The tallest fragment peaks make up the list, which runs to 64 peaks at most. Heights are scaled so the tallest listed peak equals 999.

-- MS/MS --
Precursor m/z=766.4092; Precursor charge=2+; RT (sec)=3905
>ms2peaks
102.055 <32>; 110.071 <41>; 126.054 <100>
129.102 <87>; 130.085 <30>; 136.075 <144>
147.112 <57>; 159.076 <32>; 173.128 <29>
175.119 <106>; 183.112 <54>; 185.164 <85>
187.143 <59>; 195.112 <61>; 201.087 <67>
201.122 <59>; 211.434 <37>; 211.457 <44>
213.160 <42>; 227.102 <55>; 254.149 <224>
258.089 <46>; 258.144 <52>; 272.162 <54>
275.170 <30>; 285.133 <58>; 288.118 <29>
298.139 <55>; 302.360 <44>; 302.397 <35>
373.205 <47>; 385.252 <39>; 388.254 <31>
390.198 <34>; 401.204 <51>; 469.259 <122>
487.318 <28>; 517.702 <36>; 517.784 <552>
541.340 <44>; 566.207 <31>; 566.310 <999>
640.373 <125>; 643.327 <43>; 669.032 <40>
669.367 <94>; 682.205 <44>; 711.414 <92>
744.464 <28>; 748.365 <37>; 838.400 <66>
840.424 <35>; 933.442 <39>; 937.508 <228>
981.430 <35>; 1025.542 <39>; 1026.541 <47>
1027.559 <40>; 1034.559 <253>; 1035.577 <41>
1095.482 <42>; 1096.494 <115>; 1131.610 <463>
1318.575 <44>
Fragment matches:
  102.055 imm(E)
  159.076 SA internal
  173.128 a2
  175.119 y1
  183.112 b2-H2O
  195.112 PP internal
  201.087 AE internal
  201.122 b2
  227.102 EP internal
  254.149 b3-H2O
  272.162 b3
  288.118 SAE internal
  298.139 AEP internal
  373.205 a4
  385.252 y3
  401.204 b4
  469.259 y9 2+
  517.784 y10 2+
  566.310 y11 2+
  640.373 y6
  711.414 y7
  937.508 y9
  1034.559 y10
  1035.577 y10 isotope
  1131.610 y11
Peptide call: LSAEPPPEAPGTPLR
Match probability: 99%
Chemical formula: C68H110N18O22; Theoretical neutral mass: 1530.8042 Da; Bond coverage: 9 of 14; Observed mass: 1530.804 Da; Stretches of unproven order: L1-S2, P7-E8, P10-T12, P13-L14

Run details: Organisms in this study: Mus musculus and Rattus norvegicus. Experimental condition: material: brain membrane fraction; treatment: none (input membranes); method: Q Exactive HF-X, HCD top25. Digestion enzyme: trypsin. Fragmented using HCD.